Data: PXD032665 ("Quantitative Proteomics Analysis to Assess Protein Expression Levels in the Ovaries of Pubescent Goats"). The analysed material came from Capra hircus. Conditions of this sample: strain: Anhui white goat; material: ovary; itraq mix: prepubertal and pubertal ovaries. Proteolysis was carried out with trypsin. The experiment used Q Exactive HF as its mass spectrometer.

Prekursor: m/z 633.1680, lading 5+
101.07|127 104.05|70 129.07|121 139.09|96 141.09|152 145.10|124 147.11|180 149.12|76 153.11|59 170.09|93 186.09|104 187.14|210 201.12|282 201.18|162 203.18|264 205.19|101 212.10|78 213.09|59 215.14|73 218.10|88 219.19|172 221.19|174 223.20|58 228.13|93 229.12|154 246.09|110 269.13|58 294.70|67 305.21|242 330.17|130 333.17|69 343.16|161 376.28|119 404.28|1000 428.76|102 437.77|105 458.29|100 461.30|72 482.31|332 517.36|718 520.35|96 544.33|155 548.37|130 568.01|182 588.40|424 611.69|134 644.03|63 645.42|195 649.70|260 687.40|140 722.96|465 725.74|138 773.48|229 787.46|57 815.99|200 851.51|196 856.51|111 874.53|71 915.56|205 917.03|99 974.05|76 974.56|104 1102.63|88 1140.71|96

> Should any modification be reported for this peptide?
Yes. Present: an iTRAQ 8-plex tag on the N-terminus, an iTRAQ 8-plex tag on K16 and an iTRAQ 8-plex tag on K21.

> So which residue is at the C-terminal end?
Lysine, i.e. K.

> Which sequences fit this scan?
[iTRAQ8plex]-VLAGQTLDINMAGEPK[iTRAQ8plex]PNRPK[iTRAQ8plex]
Certainty: secure, 99%

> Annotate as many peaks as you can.
101.07,imm Q
104.05,imm M
129.07,AG internal
186.09,GQ internal
187.14,TL-CO internal
201.12,LD-CO internal
212.10,PN internal
215.14,TL internal
228.13,IN internal
229.12,LD internal
305.21,tag ion
330.17,TLD internal
343.16,DIN internal
376.28,a1
404.28,b1
458.29,y5²⁺
482.31,y7³⁺
517.36,b2
544.33,y9³⁺
548.37,y2
568.01,y10³⁺
588.40,b3
611.69,y11³⁺
645.42,b4
649.70,y12³⁺
687.40,y13³⁺
722.96,y7²⁺
725.74,y14³⁺
773.48,b5
815.99,y9²⁺
851.51,y10²⁺
856.51,b6-H2O
874.53,b6
915.56,y5
917.03,y11²⁺
974.05,y12²⁺
974.56,y12²⁺ 13C
1102.63,b8